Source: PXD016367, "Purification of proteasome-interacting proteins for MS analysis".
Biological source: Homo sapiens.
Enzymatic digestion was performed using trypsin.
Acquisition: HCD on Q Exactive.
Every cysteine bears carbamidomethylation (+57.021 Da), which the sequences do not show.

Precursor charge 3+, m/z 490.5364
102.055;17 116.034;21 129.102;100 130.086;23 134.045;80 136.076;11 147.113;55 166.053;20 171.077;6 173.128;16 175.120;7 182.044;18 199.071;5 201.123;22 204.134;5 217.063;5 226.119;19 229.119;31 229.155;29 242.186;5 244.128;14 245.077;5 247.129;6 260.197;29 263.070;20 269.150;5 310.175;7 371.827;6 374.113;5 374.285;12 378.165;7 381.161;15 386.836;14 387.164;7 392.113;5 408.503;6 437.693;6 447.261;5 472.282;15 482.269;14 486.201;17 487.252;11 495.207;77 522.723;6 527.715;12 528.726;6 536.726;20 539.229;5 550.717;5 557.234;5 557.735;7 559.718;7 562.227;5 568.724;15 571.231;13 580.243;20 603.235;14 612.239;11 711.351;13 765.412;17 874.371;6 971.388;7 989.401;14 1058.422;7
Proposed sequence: DKKDEEEDM[Oxidation]SLD (confidence 0.98)
Modifications: oxidation on M9; Share of listed intensity explained: 37%; Protein match: Proteasomal ubiquitin receptor ADRM1 (ADRM1, Q16186); Protein positions: 396-407; Protein's organism: Homo sapiens
Peak annotations:
y1	134.045
y2	247.129
b2	244.128
b4	487.252
b7	874.371
b7^2+	437.693
b8	989.401
b8^2+	495.207
b9^2+	568.724
b10^2+	612.239
y1-H2O	116.034
y2-H2O	229.119
b2-H2O	226.119
b8-H2O	971.388
b8-H2O^2+	486.201
b9-H2O^2+	559.718
b10-H2O^2+	603.235
internal EDM[Oxidation]	392.113
Imm-E	102.055